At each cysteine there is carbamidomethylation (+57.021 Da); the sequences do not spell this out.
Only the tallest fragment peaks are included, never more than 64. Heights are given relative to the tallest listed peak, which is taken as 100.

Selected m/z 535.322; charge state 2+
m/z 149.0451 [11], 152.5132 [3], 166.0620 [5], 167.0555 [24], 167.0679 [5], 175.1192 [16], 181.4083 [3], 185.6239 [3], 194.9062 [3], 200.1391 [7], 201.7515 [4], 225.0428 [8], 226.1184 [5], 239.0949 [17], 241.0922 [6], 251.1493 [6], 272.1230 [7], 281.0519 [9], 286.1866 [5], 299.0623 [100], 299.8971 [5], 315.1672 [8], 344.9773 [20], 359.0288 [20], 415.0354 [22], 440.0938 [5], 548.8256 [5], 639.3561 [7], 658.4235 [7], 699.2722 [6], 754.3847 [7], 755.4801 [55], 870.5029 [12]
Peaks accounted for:
175.1192,y1
200.1391,b2
286.1866,y2-NH3
315.1672,b3
658.4235,y5
755.4801,y6
870.5029,y7
Leading candidate: AKDPELIKR (99%)
PTMs: none
Theoretical neutral mass: 1068.6291 Da
Bond coverage: 4 of 8
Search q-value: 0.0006
Organism: Madurella mycetomatis
Order not shown by the fragments: A1-K2, E5-K8

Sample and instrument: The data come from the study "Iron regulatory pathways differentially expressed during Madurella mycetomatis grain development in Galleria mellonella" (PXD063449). Origin (species): Madurella mycetomatis. Sample details: strain: MM55; material: mycelia; treatment: iron limitation; time: 7 days; medium: iron-deplete yeast nitrogen base with glucose and glutamine, pH 6.5; extract: SDS lysate, FASP tryptic digest. Proteins were digested with trypsin. Run on Q Exactive, fragmented with HCD.